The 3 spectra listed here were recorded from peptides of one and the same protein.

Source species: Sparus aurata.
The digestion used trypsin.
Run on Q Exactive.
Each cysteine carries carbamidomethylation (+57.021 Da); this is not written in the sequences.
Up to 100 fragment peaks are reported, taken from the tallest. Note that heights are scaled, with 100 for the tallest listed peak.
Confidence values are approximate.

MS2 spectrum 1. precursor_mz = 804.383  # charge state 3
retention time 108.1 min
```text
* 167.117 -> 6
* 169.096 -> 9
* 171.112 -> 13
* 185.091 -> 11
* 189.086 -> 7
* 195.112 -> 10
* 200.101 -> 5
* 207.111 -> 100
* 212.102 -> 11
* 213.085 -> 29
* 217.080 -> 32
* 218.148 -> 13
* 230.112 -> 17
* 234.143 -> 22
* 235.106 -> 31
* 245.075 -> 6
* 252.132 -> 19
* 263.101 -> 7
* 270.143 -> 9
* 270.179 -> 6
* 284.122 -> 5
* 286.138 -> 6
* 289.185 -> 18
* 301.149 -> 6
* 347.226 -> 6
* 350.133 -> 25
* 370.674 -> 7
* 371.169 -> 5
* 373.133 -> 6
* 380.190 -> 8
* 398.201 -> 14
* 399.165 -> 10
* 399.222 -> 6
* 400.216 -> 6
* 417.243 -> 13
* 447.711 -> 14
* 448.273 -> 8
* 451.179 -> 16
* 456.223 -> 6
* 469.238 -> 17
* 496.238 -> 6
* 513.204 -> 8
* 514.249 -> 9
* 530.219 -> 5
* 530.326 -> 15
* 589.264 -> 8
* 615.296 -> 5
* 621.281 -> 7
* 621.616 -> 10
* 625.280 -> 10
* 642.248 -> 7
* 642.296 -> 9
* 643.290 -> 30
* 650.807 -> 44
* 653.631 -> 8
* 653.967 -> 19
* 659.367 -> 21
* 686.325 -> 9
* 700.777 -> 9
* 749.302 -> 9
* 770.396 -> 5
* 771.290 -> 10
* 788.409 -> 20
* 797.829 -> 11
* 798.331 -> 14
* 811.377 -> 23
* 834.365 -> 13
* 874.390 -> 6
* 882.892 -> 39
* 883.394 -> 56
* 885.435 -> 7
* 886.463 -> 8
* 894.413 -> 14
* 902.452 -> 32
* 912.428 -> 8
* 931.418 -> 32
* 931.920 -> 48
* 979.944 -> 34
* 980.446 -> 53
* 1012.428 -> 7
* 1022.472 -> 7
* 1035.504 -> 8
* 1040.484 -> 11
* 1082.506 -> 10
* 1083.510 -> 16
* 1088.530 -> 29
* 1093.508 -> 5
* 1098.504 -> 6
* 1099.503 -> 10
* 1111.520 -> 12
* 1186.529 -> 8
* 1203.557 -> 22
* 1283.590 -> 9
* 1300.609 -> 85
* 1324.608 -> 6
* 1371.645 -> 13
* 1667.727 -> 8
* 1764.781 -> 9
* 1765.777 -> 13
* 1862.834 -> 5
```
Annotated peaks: {"y2 +AK": 218.148, "y3 +A": 289.185, "y4 +Q": 417.243, "y5 +L": 530.326, "y6 +E": 659.367, "y7 +E": 788.409, "y8 +N": 902.452, "y9 +W": 1088.530, "y10 +D": 1203.557, "y11 +P": 1300.609, "y11++": 650.807, "y12 +A": 1371.645, "y12++": 686.325, "b2 +LG": 171.112, "b3 +V": 270.179, "b4 +E": 399.222, "b5 +D": 514.249, "b6 +E": 643.290, "b8 +PA": 811.377, "b9 +T": 912.428, "b10 +Q": 1040.484, "b11 +A": 1111.520, "y4-NH3": 400.216, "y7-H2O": 770.396, "y10-NH3": 1186.529, "y11-NH3": 1283.590, "y11-NH3++": 642.296, "b5-H2O": 496.238, "b6-H2O": 625.280, "b9-H2O": 894.413, "b10-H2O": 1022.472, "b11-H2O": 1093.508, "a6": 615.296, "internal PAT-H2O": 252.132, "internal PAT": 270.143, "internal APD": 284.122, "internal GVE": 286.138, "internal ATQ": 301.149, "internal NEE": 373.133, "internal PATQ": 398.201, "internal PDW": 399.165, "internal PATQA": 469.238, "internal PDWN": 513.204, "internal PDWNE": 642.248, "internal PDWNEE": 771.290}
Matches:
1) LGVEDEPATQAPDWNEELQAAK [0.99]

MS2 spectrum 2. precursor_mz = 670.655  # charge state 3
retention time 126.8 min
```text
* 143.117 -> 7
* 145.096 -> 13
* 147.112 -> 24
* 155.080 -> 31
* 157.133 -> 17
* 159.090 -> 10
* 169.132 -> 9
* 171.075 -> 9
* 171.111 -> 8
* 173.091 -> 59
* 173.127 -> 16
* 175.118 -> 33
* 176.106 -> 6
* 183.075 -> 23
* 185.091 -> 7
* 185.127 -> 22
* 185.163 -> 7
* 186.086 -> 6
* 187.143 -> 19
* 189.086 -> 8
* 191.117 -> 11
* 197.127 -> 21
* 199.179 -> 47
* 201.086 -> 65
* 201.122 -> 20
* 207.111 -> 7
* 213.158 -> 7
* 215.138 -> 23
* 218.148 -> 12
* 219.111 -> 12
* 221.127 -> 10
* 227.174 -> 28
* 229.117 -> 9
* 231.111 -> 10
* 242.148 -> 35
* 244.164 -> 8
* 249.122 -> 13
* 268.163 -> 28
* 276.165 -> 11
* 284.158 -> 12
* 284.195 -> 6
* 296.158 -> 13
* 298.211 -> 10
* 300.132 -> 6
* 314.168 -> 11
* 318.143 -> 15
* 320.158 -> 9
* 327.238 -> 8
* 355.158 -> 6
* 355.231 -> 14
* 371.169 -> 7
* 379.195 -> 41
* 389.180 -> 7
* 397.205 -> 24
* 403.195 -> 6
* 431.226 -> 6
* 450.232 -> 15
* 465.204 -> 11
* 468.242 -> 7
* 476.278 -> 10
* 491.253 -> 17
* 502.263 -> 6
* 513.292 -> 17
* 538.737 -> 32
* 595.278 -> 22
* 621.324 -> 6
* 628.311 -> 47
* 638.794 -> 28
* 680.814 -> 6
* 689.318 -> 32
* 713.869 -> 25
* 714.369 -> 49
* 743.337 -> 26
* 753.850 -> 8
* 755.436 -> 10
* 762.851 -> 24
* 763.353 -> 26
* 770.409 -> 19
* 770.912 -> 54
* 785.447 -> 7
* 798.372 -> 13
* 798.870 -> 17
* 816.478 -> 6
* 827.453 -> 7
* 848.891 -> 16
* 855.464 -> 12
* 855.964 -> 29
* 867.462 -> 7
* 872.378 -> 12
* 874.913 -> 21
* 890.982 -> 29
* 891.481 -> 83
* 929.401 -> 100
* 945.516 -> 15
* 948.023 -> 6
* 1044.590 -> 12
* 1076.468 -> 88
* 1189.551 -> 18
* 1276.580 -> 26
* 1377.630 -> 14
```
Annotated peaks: {"y1 +R": 175.118, "y2 +T": 276.165, "y4 +SQ": 491.253, "y5 +H": 628.311, "y6 +D": 743.337, "y7 +E": 872.378, "y8 +G": 929.401, "y8++": 465.204, "y9 +F": 1076.468, "y9++": 538.737, "y10 +L": 1189.551, "y10++": 595.278, "y11 +S": 1276.580, "y11++": 638.794, "y12 +T": 1377.630, "y12++": 689.318, "y13++ +F": 762.851, "y14++ +A": 798.372, "y15++ +T": 848.891, "b2 +EA": 201.086, "b3 +L": 314.168, "y13-H2O++": 753.850, "b2-H2O": 183.075, "b3-H2O": 296.158, "b4-H2O": 397.205, "b5-H2O": 468.242, "a2": 173.091, "internal AL-CO": 157.133, "internal TS-H2O": 171.075, "internal SL-CO": 173.127, "internal AL": 185.127, "internal LT-CO": 187.143, "internal TS": 189.086, "internal AF-CO": 191.117, "internal LT-H2O": 197.127, "internal SL": 201.122, "internal LT": 215.138, "internal AF": 219.111, "internal FT-CO": 221.127, "internal FT-H2O": 231.111, "internal FT": 249.122, "internal TAF": 320.158, "y13++ isotope": 763.353, "y14++ isotope": 798.870}
Matches:
1) EALTAFTSLFGEDHSQTR [0.99]

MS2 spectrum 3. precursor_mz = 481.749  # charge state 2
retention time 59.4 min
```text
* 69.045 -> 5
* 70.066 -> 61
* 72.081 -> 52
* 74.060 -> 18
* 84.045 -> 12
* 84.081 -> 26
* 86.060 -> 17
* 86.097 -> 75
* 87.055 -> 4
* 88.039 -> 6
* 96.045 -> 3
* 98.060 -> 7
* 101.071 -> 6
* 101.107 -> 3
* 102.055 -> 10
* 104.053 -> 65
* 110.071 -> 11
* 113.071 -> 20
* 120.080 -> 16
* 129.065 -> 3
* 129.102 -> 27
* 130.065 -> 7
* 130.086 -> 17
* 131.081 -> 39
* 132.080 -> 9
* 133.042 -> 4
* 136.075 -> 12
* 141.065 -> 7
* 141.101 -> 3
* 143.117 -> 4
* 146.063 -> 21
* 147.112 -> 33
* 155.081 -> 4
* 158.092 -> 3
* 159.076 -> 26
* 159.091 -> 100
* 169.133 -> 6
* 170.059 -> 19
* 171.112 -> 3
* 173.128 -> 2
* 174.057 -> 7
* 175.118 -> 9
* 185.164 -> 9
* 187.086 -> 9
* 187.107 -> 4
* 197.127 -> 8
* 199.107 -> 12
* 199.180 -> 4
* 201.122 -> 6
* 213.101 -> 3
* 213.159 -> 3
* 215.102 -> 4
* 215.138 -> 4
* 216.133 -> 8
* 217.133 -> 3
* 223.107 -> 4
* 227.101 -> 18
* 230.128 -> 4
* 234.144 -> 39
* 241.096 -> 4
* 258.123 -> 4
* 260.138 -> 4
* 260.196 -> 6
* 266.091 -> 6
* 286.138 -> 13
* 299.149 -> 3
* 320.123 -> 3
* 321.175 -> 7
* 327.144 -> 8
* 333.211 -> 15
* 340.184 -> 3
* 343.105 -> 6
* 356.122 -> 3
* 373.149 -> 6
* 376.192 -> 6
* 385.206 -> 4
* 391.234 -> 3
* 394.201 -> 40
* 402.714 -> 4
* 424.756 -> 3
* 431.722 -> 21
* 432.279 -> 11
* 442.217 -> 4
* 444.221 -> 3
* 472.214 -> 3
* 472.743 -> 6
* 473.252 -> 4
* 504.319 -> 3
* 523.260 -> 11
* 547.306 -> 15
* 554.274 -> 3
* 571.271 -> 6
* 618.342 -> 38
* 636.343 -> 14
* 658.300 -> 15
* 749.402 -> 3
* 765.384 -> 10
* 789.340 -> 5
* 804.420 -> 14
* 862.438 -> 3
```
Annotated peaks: {"y1 +K": 147.112, "y2 +S": 234.144, "y3 +V": 333.211, "y4 +V": 432.279, "y5 +D": 547.306, "y6 +A": 618.342, "y7 +W": 804.420, "y7++": 402.714, "b2 +GT": 159.076, "y1-H2O": 129.102, "y1-NH3": 130.086, "y2-H2O": 216.133, "y7-NH3++": 394.201, "b2-H2O": 141.065, "b3-H2O": 327.144, "a2": 131.081, "p-H2O++": 472.743, "internal ADV": 286.138, "internal WAD": 373.149, "internal ADVV": 385.206, "internal WADV": 472.214, "imm. V": 72.081, "imm. T": 74.060, "imm. K-NH3": 84.081, "imm. D": 88.039, "imm. K": 101.107, "imm. W": 159.091}
Matches:
1) GTWADVVSK [0.99]
Likely interfering peptide: VPEIFSNR/2 at m/z 481.26, with y1 175.118, b2 197.127, y3 376.192, y4 523.260, y5 636.343, y6 765.384, y7 862.438

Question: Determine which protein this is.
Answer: Clustered mitochondria protein homolog (si:ch211-166a6.5, A0A671VX12).

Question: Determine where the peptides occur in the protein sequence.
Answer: LGVEDEPATQAPDWNEELQAAK (336-357), EALTAFTSLFGEDHSQTR (1136-1153), GTWADVVSK (1368-1376).

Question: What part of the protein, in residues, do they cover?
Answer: They account for 49 of the protein's 1405 residues (3%).